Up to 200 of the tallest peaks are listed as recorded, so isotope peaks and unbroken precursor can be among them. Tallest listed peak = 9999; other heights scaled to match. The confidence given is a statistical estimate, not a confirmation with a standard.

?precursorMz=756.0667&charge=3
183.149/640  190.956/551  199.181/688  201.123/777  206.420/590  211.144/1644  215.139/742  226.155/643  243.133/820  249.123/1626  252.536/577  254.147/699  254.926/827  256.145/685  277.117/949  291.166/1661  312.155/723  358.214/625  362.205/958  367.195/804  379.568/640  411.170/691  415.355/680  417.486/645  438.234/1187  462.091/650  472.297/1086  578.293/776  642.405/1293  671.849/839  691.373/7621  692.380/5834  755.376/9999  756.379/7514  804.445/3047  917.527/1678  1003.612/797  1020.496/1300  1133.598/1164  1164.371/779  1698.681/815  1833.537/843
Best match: EFFPKEEILSEILETVASGK 90%
Molecular formula: C104H164N22O34
Explained intensity: 43%
Bond coverage: 8 of 19
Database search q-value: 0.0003
From protein: MoaA/nifB/pqqE family protein (CT1440, Q8KCI1)
Taxon: Chlorobaculum tepidum
Measured neutral mass: 2265.178 Da
Residues whose order the peaks leave open: E1-F2, F3-I8, S10-E11, E14-V16, S18-K20
Ion assignments:
291.17,y3
362.21,y4
691.37,y7
804.45,y8
917.53,y9
277.12,b2
1020.50,b8
1133.60,b9
249.12,a2
201.12,int LS
215.14,int EI-CO
226.16,int PK
243.13,int EI
692.38,y7 isotope

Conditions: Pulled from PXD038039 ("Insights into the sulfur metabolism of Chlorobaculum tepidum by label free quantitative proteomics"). The origin of the sample is Chlorobaculum tepidum TLS. Conditions of this sample: material: whole cell lysate; time: 40 hours post incubation. Protein digestion was performed with trypsin. The fragmentation method was HCD.